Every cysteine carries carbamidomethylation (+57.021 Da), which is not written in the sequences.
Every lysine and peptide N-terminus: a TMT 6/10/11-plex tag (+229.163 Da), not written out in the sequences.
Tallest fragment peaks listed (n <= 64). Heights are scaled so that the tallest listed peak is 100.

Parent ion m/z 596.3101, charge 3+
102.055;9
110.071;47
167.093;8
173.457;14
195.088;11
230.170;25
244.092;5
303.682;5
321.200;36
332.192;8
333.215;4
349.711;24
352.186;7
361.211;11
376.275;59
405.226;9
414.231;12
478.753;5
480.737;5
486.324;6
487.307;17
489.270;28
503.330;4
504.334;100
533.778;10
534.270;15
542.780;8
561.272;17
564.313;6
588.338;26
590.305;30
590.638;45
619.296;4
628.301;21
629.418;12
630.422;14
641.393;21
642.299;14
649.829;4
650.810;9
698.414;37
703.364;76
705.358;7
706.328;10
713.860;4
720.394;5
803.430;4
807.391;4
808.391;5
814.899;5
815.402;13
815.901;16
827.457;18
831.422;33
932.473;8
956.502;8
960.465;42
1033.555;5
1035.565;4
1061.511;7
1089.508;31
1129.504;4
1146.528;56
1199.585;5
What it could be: {"MQVDQEEGHQK": 0.99}
PTMs: only the fixed ones; Chemical formula: C69[13C]8H125N19[15N]2O25S; Calculated mass: 1785.9085 Da; Mass error: -0.0 ppm; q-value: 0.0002; Organism: Homo sapiens; Stretches of unproven order: none
Fragment annotation:
376.275	y1
504.334	y2
641.393	y3
321.200	y3++
698.414	y4
349.711	y4++
827.457	y5
414.231	y5++
956.502	y6
478.753	y6++
542.780	y7++
1199.585	y8
649.829	y9++
713.860	y10++
361.211	b1
489.270	b2
588.338	b3
703.364	b4
831.422	b5
960.465	b6
1089.508	b7
1146.528	b8
642.299	b9++
706.328	b10++
486.324	y2-H2O
487.307	y2-NH3
405.226	y5-H2O++
533.778	y7-H2O++
534.270	y7-NH3++
1129.504	b8-NH3
333.215	a1
803.430	a5
932.473	a6
1061.511	a7
590.305	parent-H2O+++
590.638	parent-NH3+++
167.093	int GH-CO
195.088	int GH
244.092	int DQ
102.055	E immonium
110.071	H immonium
230.170	cleaved tag

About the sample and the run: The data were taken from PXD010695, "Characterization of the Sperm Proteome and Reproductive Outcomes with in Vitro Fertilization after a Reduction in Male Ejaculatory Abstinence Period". Sample organism: Homo sapiens. Experimental condition: material: sperm from semen; clinical group: normal. The peptides result from digestion with trypsin. For these measurements the instrument was Orbitrap Fusion and fragmentation was done by HCD.